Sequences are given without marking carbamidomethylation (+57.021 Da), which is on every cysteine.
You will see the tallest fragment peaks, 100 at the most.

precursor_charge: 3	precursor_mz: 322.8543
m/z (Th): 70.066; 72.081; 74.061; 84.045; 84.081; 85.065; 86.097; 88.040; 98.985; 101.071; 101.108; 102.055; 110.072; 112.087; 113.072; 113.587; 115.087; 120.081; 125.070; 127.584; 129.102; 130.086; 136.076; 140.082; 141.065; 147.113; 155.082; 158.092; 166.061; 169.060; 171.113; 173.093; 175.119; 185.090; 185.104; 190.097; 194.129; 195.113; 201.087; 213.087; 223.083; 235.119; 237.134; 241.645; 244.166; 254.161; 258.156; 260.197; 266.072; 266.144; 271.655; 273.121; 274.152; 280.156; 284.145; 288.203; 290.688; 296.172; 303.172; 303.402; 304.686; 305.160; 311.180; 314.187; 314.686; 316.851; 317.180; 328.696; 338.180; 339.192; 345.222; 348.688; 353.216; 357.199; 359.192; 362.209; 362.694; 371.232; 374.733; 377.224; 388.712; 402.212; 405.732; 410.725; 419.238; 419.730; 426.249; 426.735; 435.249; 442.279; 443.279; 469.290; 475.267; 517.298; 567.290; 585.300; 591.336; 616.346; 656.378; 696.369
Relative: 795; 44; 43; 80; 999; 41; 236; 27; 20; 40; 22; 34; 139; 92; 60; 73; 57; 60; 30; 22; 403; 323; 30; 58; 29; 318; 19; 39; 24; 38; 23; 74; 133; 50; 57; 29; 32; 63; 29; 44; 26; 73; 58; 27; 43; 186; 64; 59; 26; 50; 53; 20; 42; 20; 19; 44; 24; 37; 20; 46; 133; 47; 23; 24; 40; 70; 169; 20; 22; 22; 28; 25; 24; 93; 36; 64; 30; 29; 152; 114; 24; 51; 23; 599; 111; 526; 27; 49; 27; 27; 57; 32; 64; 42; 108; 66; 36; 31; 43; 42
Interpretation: PRPTRPDK (high)
Formula: C41H71N15O12; Monoisotopic mass: 965.5407 Da; Bonds covered: 6 of 7; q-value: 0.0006; Protein: Large ribosomal subunit protein eL15 (RPL15, P61313); Protein's organism: Homo sapiens; Specificity: one end was not made by the enzyme; Residues whose order the peaks leave open: T4-R5
Assigned peaks: 147.113: y1, 74.061: y1²⁺, 359.192: y3, 616.346: y5, 357.199: y6²⁺, 435.249: y7²⁺, 254.161: b2, 127.584: b2²⁺, 304.686: b5²⁺, 353.216: b6²⁺, 410.725: b7²⁺, 129.102: y1-H2O, 130.086: y1-NH3, 696.369: y6-NH3, 348.688: y6-NH3²⁺, 426.249: y7-H2O²⁺, 426.735: y7-NH3²⁺, 237.134: b2-NH3, 591.336: b5-NH3, 296.172: b5-NH3²⁺, 402.212: b7-NH3²⁺, 316.851: prec-H2O³⁺, 317.180: prec-NH3³⁺, 567.290: internal-PTRPD, 70.066: P immonium, 84.081: K-NH3 immonium, 88.040: D immonium, 101.108: K immonium, 112.087: R-NH3 immonium

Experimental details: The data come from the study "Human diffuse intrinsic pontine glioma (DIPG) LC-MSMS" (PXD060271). Organism: Homo sapiens. The peptides result from digestion with trypsin. Recorded with HCD fragmentation (instrument: Q Exactive HF).